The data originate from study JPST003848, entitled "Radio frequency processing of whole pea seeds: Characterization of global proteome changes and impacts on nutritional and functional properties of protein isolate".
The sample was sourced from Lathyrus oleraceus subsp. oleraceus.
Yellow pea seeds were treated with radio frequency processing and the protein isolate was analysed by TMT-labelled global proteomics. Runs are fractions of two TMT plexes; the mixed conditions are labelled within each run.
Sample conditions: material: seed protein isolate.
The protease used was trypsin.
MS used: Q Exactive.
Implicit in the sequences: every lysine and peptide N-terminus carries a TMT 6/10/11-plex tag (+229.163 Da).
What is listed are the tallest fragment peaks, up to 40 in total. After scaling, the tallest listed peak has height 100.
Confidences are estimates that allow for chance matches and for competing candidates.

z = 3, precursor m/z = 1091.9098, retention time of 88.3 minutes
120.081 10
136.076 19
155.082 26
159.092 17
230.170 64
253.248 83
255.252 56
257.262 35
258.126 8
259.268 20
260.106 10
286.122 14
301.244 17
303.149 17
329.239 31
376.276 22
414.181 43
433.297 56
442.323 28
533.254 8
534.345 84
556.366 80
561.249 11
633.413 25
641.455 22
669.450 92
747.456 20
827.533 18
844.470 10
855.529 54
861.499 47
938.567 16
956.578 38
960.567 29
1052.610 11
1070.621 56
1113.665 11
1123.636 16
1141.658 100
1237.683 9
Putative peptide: VLNLWTNAPGMQFYTANYVNNVTGK, probability 99%
Elemental formula: C144[13C]8H231N35[15N]2O41S
Theoretical neutral mass: 3272.7058 Da
Precursor error: +0.5 ppm
Intensity explained: 83%
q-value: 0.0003
Protein: Aldose 1-epimerase (KIW84_010805, A0A9D4YN18)
Stretches of unproven order: P9-A16
Peaks accounted for: 120.081 is F immonium | 136.076 is Y immonium | 155.082 is int. PG | 159.092 is W immonium | 230.170 is whole tag | 260.106 is int. MQ | 286.122 is int. PGM | 301.244 is a1 | 329.239 is b1 | 376.276 is y1 | 414.181 is int. PGMQ | 433.297 is y2 | 442.323 is b2 | 534.345 is y3 | 556.366 is b3 | 561.249 is int. PGMQF | 633.413 is y4 | 641.455 is a4 | 669.450 is b4 | 747.456 is y5 | 827.533 is a5 | 844.470 is y6-NH3 | 855.529 is b5 | 861.499 is y6 | 938.567 is b6-H2O | 956.578 is b6 | 960.567 is y7 | 1052.610 is b7-H2O | 1070.621 is b7 | 1113.665 is a8 | 1123.636 is y8 | 1141.658 is b8 | 1237.683 is y9